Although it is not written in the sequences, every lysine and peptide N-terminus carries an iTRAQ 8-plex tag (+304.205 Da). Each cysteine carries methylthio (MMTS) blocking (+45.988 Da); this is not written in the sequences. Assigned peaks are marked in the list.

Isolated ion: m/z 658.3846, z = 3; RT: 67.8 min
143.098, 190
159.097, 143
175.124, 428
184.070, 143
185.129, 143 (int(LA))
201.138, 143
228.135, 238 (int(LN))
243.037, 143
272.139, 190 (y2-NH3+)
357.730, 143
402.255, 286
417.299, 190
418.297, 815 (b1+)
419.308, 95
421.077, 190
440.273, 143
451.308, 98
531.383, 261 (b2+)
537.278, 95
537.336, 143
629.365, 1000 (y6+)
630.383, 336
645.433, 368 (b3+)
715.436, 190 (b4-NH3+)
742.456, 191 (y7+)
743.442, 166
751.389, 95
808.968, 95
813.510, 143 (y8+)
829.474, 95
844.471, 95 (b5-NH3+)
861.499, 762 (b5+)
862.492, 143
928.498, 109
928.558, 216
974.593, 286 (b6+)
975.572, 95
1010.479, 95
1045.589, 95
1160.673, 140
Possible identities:
  LLNSELADALGGLLNR, probability 0.99
Elemental formula: C79[13C]7H149N24[15N]O27 | Calculated mass: 1972.1260 Da | Explained intensity: 52% | Bond coverage: 8 of 15 | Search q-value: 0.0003 | Protein: Methionine--tRNA ligase, mitochondrial (MARS2, Q96GW9) | Location: 394-409 | Organism: Homo sapiens | Precursor neutral mass: 1972.132 Da | Order taken from the database: S4-E5, A7-D8, G11-R16

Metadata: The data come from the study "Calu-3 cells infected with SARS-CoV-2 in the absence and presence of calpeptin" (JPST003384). The sample analysed here came from Homo sapiens. The protease used was trypsin. Acquisition was done on TripleTOF 5600.